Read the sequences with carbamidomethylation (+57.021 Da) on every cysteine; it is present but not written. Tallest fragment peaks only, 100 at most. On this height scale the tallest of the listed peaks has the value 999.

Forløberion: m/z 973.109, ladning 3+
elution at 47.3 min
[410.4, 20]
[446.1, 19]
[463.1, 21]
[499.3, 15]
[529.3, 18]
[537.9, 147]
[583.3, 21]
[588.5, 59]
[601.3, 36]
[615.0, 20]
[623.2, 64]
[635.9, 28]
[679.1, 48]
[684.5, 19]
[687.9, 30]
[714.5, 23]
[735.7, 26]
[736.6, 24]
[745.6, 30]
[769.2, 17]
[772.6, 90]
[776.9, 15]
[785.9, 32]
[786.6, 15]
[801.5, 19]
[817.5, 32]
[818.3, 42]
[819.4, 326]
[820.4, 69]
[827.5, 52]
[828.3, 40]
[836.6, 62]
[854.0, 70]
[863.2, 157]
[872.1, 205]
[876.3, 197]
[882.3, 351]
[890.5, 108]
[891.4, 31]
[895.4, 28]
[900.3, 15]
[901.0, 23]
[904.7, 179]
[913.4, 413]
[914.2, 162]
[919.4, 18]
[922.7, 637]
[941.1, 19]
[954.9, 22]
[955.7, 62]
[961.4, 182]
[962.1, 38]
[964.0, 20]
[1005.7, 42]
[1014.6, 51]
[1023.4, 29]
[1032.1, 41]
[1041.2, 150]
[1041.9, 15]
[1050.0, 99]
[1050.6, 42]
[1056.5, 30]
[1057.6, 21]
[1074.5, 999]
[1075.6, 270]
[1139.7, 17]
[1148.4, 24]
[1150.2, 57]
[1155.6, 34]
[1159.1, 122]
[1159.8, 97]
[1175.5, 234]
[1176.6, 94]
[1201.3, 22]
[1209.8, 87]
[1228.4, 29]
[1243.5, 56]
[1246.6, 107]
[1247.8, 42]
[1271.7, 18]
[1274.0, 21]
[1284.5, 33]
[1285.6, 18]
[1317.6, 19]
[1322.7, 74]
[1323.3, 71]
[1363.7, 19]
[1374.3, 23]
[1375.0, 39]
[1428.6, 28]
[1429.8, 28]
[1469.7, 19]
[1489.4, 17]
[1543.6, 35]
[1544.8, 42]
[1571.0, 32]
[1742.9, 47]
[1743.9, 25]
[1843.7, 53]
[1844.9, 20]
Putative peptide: GSEPETPSEKIEGSN(deam)GAATPSAPVCGSGSR
Reliability: confident, 98%
Could also be: none close
Formula: C117H189N35O50S
Calculated mass: 2916.3043 Da
Share of listed intensity explained: 72%
Backbone bonds with an ion: 16 of 29
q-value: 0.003
Source protein: SRC kinase signaling inhibitor 1 (Srcin1, Q9QXY2)
Protein's organism: Rattus norvegicus
Precursor neutral mass: 2916.305 Da
Interpreted peaks: y5 (463.1), y6 (623.2), y8 (819.4), y9 (890.5), y11 (1074.5), y11++ (537.9), y12 (1175.5), y13 (1246.6), y14 (1317.6), y15++ (687.9), y16++ (745.6), y18++ (817.5), y24++ (1159.1), y25++ (1209.8), y26++ (1274.0), y27++ (1322.7), b6 (601.3), b11 (1155.6), b12 (1284.5), b14 (1428.6), b15 (1543.6), b15++ (772.6), b18 (1742.9), b18++ (872.1), b19 (1843.7), b19++ (922.7), b22++ (1050.0), y11-H2O (1056.5), y27-H2O+++ (876.3), b6-H2O (583.3), b18-H2O++ (863.2), b19-H2O++ (913.4), b22-H2O++ (1041.2), y19++ or y27+++ (882.3), y8 isotope (820.4), y9 isotope (891.4), y11-H2O isotope (1057.6), y11 isotope (1075.6), y12 isotope (1176.6), y13 isotope (1247.8), b12 isotope (1285.6), b14 isotope (1429.8), b15 isotope (1544.8), b18 isotope (1743.9), b19 isotope (1844.9)

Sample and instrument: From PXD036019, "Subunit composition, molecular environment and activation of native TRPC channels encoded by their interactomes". The study's record names Mus musculus and Rattus norvegicus. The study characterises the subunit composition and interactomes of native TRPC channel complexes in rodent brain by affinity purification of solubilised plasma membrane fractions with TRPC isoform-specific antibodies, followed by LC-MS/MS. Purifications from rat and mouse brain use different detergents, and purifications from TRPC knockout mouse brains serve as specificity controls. Sample details: material: brain plasma membrane-enriched fraction; extract: solubilised in ComplexioLyte CL-91. Protein digestion was performed with trypsin. Fragments were measured at unit resolution, so match them within 0.5 m/z.